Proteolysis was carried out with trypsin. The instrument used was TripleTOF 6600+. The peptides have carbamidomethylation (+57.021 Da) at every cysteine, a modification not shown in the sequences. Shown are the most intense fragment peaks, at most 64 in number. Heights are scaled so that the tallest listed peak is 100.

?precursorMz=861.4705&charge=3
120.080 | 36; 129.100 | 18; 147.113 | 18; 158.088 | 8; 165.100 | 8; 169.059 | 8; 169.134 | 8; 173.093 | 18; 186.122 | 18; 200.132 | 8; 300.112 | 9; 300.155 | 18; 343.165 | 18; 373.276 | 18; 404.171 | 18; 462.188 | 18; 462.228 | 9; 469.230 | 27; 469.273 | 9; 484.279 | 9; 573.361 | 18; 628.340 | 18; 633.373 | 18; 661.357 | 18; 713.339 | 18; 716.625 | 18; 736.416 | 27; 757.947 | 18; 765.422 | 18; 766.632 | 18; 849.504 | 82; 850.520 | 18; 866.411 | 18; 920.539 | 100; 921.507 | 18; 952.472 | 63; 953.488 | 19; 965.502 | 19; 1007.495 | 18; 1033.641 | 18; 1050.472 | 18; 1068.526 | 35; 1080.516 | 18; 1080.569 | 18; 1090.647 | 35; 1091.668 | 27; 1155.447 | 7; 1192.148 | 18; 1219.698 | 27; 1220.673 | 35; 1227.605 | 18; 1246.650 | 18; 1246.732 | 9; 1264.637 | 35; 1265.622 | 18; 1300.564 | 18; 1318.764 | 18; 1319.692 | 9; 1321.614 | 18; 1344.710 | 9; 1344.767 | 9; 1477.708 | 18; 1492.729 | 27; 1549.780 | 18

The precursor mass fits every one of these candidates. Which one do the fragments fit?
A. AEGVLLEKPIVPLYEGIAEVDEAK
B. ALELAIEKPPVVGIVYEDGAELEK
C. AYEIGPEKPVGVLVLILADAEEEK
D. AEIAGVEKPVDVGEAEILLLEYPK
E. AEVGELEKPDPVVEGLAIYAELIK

Best fit: E

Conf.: 99%
Matched peaks:
129.100 y1-18
147.113 y1
173.093 a2
300.155 b3
373.276 y3
573.361 y5
736.416 y6
757.947 y14^2
849.504 y7
920.539 y8
953.488 b9
1033.641 y9
1068.526 b10
1090.647 y10
1219.698 y11
1246.650 b12-18
1264.637 b12
1318.764 y12
1492.729 b14
1549.780 b15